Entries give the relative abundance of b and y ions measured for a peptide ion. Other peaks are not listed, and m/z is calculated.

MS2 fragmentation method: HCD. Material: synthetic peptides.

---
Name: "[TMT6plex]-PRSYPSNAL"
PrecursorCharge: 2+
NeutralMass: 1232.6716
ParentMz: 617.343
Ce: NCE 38
ions:
  132.102: 10.0  # y1
  203.139: 14.0  # y2
  367.213: 10.0  # b4++
  415.740: 11.0  # b5++
  459.256: 19.0  # b6++
  483.324: 4.0  # b2
  501.267: 11.0  # y5
  516.277: 100.0  # b7++
  551.796: 40.0  # b8++
  570.356: 3.0  # b3
  733.419: 11.0  # b4
  917.504: 12.0  # b6
  1031.547: 19.0  # b7
  1102.584: 2.0  # b8

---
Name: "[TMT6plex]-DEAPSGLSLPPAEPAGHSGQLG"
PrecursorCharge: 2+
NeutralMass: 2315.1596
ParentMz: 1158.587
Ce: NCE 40
ions:
  345.197: 56.0  # b1
  461.235: 3.0  # y5
  474.240: 98.0  # b2
  545.277: 100.0  # b3
  598.294: 13.0  # y6
  642.330: 8.0  # b4
  655.316: 10.0  # y7
  726.353: 2.0  # y8
  729.362: 25.0  # b5
  786.383: 45.0  # b6
  823.406: 22.0  # y9
  899.467: 41.0  # b7
  952.448: 1.0  # y10
  986.499: 67.0  # b8
  1099.583: 29.0  # b9
  1120.538: 5.0  # y12
  1196.636: 3.0  # b10
  1217.591: 12.0  # y13
  1493.769: 2.0  # b13

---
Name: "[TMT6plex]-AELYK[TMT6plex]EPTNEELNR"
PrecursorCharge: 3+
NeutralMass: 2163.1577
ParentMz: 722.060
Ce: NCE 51
ions:
  175.119: 50.0  # y1
  289.162: 8.0  # y2
  301.207: 45.0  # b1
  402.246: 50.0  # y3
  430.250: 100.0  # b2
  531.289: 10.0  # y4
  532.331: 10.0  # b5++
  543.334: 42.0  # b3
  596.853: 9.0  # b6++
  660.331: 3.0  # y5
  706.397: 16.0  # b4
  752.924: 2.0  # b9++
  774.374: 3.0  # y6
  875.422: 2.0  # y7
  972.474: 8.0  # y8

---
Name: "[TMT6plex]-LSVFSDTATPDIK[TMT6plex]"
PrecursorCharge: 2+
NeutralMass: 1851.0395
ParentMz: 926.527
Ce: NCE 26
ions:
  343.254: 25.0  # b1
  376.276: 48.0  # y1
  430.286: 22.0  # b2
  489.360: 100.0  # y2
  529.355: 33.0  # b3
  676.423: 17.0  # b4
  701.440: 53.0  # y4
  763.455: 8.0  # b5
  802.487: 11.0  # y5
  873.524: 9.0  # y6
  878.482: 33.0  # b6
  974.572: 24.0  # y7
  1050.567: 9.0  # b8
  1151.615: 14.0  # b9
  1176.631: 5.0  # y9
  1363.694: 9.0  # b11

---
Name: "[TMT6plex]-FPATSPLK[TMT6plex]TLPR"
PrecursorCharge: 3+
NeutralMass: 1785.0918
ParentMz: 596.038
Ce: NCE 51
ions:
  175.119: 40.0  # y1
  272.172: 38.0  # y2
  377.239: 100.0  # b1
  385.256: 10.0  # y3
  474.291: 11.0  # b2
  486.303: 11.0  # y4
  527.353: 2.0  # y7++
  545.328: 30.0  # b3
  570.869: 2.0  # y8++
  646.376: 14.0  # b4
  650.905: 3.0  # b8++
  733.408: 12.0  # b5
  843.561: 2.0  # y5
  943.545: 2.0  # b7
  1053.698: 9.0  # y7
  1140.730: 4.0  # y8
  1241.778: 3.0  # y9
  1312.815: 4.0  # y10
  1409.868: 2.0  # y11

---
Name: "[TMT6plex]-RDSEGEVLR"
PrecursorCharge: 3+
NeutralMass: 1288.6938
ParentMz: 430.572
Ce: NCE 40
ions:
  175.119: 100.0  # y1
  193.639: 12.0  # b1++
  194.139: 3.0  # y3++
  251.153: 26.0  # b2++
  288.203: 25.0  # y2
  294.669: 5.0  # b3++
  359.190: 8.0  # b4++
  386.271: 5.0  # b1
  387.271: 31.0  # y3
  387.701: 18.0  # b5++
  452.222: 73.0  # b6++
  452.722: 30.0  # y8++
  501.756: 9.0  # b7++
  516.314: 11.0  # y4
  558.298: 2.0  # b8++
  573.336: 40.0  # y5
  702.378: 8.0  # y6
  774.394: 4.0  # b5
  789.410: 10.0  # y7
  903.437: 21.0  # b6
  904.437: 18.0  # y8

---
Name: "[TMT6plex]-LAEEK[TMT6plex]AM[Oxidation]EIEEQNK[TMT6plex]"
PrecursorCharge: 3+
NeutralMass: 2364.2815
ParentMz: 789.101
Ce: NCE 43
ions:
  343.254: 100.0  # b1
  376.276: 75.0  # y1
  414.291: 62.0  # b2
  490.319: 55.0  # y2
  515.321: 51.0  # b5++
  543.334: 64.0  # b3
  550.839: 32.0  # b6++
  618.377: 32.0  # y3
  672.377: 48.0  # b4
  747.420: 31.0  # y4
  876.462: 24.0  # y5
  989.547: 11.0  # y6
  1118.589: 8.0  # y7

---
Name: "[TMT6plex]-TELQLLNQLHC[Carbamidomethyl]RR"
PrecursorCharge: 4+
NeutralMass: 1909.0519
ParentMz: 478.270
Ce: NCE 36
ions:
  175.119: 14.0  # y1
  314.658: 3.0  # y4++
  331.220: 13.0  # y2
  371.200: 4.0  # y5++
  435.230: 7.0  # y6++
  460.260: 100.0  # b2
  491.251: 2.0  # y3
  492.251: 44.0  # y7++
  548.793: 64.0  # y8++
  573.345: 46.0  # b3
  605.335: 62.0  # y9++
  628.310: 1.0  # y4
  669.365: 14.0  # y10++
  701.403: 34.0  # b4
  814.487: 6.0  # b5